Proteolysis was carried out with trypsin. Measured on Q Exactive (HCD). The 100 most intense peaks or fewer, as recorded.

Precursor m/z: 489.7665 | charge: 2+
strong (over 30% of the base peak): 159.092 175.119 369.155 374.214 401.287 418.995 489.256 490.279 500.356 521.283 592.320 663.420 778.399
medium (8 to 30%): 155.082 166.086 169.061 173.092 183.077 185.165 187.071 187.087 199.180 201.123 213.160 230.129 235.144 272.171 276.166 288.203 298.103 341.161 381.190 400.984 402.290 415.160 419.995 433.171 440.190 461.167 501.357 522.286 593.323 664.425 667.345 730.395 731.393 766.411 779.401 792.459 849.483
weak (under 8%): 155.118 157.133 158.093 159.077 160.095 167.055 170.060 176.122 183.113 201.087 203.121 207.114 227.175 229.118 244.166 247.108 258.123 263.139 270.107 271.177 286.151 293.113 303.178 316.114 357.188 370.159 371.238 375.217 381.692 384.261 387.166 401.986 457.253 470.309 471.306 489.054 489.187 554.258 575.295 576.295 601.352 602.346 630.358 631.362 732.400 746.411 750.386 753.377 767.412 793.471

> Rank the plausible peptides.
  EGEYVLIR: 99%

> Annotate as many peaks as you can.
175.119 y1; 288.203 y2; 401.287 y3; 500.356 y4; 663.420 y5; 792.459 y6; 849.483 y7; 187.071 b2; 316.114 b3; 158.093 y1-NH3; 271.177 y2-NH3; 384.261 y3-NH3; 169.061 b2-H2O; 298.103 b3-H2O; 461.167 b4-H2O; 159.077 a2; 176.122 y1 M+1; 402.290 y3 M+1; 501.357 y4 M+1; 664.425 y5 M+1
Likely also present: EAWAFAQR, charge 2, m/z 489.74; its peaks: 201.087 b2; 303.178 y2; 374.214 y3; 387.166 b3; 521.283 y4; 592.320 y5; 778.399 y6